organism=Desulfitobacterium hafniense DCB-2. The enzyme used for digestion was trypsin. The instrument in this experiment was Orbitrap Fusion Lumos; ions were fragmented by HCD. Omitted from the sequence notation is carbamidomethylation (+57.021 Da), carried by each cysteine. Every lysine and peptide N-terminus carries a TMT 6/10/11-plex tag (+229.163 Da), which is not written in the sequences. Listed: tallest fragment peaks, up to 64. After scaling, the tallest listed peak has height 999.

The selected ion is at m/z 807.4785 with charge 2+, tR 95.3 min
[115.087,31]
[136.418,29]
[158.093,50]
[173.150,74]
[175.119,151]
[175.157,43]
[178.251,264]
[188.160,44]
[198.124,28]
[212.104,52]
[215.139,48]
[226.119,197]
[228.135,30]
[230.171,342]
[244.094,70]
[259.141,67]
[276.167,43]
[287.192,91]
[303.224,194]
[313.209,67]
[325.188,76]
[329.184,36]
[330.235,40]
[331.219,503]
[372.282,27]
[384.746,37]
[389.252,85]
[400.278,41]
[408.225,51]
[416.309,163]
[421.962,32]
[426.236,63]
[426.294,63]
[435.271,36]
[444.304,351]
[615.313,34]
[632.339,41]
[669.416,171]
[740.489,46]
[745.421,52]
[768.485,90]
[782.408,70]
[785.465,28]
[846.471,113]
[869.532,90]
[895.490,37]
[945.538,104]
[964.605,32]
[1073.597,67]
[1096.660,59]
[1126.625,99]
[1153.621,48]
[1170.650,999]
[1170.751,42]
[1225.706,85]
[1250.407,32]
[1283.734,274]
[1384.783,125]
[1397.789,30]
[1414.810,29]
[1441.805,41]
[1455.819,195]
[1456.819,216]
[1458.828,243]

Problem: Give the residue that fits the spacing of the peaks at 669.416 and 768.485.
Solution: For a gap of 99.069, the match is valine (V), with residue mass 99.068.

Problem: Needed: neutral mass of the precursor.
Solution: 1612.942 Da, calculated as (m/z − 1.00728) × 2.

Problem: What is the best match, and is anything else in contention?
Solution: TLPQVTLNEITR
Confidence in the match: 99%

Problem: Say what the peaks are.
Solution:
| m/z | ion |
|---|---|
| 1170.650 | y10+ |
| 331.219 | b1+ |
| 444.304 | b2+ |
| 230.171 | whole tag |
| 1283.734 | y11+ |
| 226.119 | int(PQ) |
| 303.224 | a1+ |
| 669.416 | b4+ |
| 416.309 | a2+ |
| 175.119 | y1+ |
| 846.471 | y7+ |
| 945.538 | y8+ |
| 869.532 | b6+ |
| 768.485 | b5+ |
| 389.252 | y3+ |
| 1225.706 | b9+ |
| 325.188 | int(PQV) |
| 244.094 | int(NE) |
| 259.141 | y2-NH3+ |
| 1073.597 | y9+ |
| 426.294 | b2-H2O+ |
| 426.236 | int(PQVT) |
| 1096.660 | b8+ |
| 745.421 | y6+ |
| 158.093 | y1-NH3+ |
| 1153.621 | y10-NH3+ |
| 215.139 | int(TL) |
| 740.489 | a5+ |
| 276.167 | y2+ |
| 632.339 | y5+ |
| 329.184 | int(QVT) |
| 615.313 | y5-NH3+ |
| 964.605 | b7-H2O+ |
| 228.135 | int(QV) |
| 198.124 | int(PQ-CO) |

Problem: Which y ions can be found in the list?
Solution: y1, y2, y3, y5, y6, y7, y8, y9, y10 and y11.